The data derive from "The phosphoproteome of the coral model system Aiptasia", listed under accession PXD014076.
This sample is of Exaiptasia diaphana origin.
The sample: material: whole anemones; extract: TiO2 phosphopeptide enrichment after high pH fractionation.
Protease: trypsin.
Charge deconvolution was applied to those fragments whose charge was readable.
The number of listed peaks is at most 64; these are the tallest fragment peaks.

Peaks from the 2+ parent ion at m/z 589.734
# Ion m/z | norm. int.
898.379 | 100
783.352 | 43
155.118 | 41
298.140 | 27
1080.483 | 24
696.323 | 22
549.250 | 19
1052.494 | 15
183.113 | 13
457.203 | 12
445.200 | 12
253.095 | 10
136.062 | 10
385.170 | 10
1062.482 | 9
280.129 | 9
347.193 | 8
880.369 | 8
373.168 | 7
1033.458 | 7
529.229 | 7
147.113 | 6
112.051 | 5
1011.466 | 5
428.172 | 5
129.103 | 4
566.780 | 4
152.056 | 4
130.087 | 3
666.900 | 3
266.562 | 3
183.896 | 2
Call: S(ph)IDSFSDAEK
Confidence: 99%
Other contenders: none
Elemental formula: C46H72N11O23P; Calculated monoisotopic mass: 1177.4540 Da; Bonds covered: 7 of 9
Peak identities:
  129.10 y1-H2O
  130.09 y1-NH3
  147.11 y1
  183.11 b2-H3PO4
  253.10 a2
  298.14 b3-H3PO4
  347.19 y3
  385.17 b4-H3PO4
  549.25 y5
  696.32 y6
  783.35 y7
  880.37 y8-H2O
  898.38 y8
  1011.47 y9